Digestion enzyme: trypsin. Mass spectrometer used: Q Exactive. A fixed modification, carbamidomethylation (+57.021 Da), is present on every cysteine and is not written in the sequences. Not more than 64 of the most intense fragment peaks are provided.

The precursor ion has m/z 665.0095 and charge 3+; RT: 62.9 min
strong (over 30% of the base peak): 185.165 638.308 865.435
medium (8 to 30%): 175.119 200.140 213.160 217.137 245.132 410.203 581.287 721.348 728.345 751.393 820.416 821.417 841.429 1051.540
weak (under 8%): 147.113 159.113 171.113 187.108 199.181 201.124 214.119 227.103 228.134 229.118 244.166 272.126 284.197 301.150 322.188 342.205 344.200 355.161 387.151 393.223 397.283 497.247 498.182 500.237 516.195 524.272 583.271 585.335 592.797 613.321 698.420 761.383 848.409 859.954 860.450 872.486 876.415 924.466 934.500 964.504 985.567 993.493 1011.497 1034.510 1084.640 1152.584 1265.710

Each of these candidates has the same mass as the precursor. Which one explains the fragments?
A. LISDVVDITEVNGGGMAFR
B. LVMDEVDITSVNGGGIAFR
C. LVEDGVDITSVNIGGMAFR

Answer: C (LVEDGVDITSVNIGGMAFR).

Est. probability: 99%
Assigned peaks:
mz,ion
159.113,int(SV-CO)
171.113,int(IG)
175.119,y1
185.165,a2
187.108,int(SV)
200.140,int(NI-CO)
201.124,int(VE-CO)
213.160,b2
214.119,int(VN)
228.134,int(NI)
229.118,int(VE)
272.126,int(DGV)
301.150,int(SVN)
322.188,y2
342.205,b3
387.151,int(DGVD)
393.223,y3
524.272,y4
581.287,y5
613.321,b6
638.308,y6
728.345,b7
751.393,y7
841.429,b8
848.409,y8-NH3
865.435,y8
924.466,b9-H2O
964.504,y9
1011.497,b10-H2O
1034.510,y10-NH3
1051.540,y10
1152.584,y11